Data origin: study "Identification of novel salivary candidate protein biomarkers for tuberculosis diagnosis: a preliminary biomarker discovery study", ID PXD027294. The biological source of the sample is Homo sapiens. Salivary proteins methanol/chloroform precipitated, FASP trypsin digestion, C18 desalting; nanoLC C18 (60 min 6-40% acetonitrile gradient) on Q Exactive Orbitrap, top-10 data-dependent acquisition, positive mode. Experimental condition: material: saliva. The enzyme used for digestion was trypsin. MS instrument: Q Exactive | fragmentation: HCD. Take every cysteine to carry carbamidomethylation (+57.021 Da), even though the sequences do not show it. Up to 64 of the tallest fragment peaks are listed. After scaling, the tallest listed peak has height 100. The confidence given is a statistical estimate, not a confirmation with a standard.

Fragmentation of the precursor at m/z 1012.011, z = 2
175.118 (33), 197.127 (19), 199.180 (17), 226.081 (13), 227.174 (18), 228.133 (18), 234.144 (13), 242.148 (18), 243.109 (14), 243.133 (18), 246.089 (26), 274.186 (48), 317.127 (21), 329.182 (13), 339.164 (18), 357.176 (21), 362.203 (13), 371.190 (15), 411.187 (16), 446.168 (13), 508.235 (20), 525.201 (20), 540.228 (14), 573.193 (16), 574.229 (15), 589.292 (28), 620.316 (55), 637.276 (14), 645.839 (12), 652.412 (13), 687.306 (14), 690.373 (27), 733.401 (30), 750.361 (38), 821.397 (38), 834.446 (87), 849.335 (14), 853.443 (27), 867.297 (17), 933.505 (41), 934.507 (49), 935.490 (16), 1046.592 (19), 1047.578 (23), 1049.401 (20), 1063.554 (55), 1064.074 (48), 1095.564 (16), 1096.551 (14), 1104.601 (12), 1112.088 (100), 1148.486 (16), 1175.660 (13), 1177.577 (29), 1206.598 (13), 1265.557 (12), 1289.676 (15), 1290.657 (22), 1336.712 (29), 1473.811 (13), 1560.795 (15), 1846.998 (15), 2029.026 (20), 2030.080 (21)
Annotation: y11 at 1336.712; y6 at 690.373; y7 at 853.443; b2 at 246.089; b3 at 317.127; y9 at 1095.564; b5 at 574.229; b6 at 687.306; y2 at 234.144; y3 at 362.203; b4 at 446.168; y10-NH3 at 1206.598
First choice: NMAEQIIQEIYSQIQSK
Est. probability: 90%
PTMs: none
Intensity explained: 15%
Cleavages seen: 10 of 16
Residues whose order the peaks leave open: N1-M2, I7-Q8, E9-I10, S12-I14, S16-K17